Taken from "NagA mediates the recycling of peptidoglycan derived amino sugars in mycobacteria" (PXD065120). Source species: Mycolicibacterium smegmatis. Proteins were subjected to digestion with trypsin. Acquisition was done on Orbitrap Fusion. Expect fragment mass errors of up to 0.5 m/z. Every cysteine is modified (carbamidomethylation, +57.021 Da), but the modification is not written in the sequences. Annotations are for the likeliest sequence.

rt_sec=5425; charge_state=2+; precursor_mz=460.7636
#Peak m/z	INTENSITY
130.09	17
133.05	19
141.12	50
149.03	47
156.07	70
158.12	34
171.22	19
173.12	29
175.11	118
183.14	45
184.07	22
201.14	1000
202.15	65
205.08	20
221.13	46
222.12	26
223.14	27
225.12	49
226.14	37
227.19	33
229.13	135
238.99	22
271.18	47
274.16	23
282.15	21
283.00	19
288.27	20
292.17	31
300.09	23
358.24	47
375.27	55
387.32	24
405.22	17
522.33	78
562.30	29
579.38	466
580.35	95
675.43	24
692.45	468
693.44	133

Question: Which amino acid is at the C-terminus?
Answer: R = arginine.

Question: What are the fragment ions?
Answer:
* 175.11 = y1 +R
* 288.27 = y2 +L
* 375.27 = y3 +S
* 522.33 = y4 +F
* 579.38 = y5 +G
* 692.45 = y6 +L
* 229.13 = b2 +DI
* 158.12 = y1-NH3
* 271.18 = y2-NH3
* 358.24 = y3-NH3
* 562.30 = y5-NH3
* 675.43 = y6-NH3
* 201.14 = a2
* 580.35 = y5 isotope
* 693.44 = y6 isotope

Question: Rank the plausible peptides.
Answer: DILGFSLR (confidence 0.99)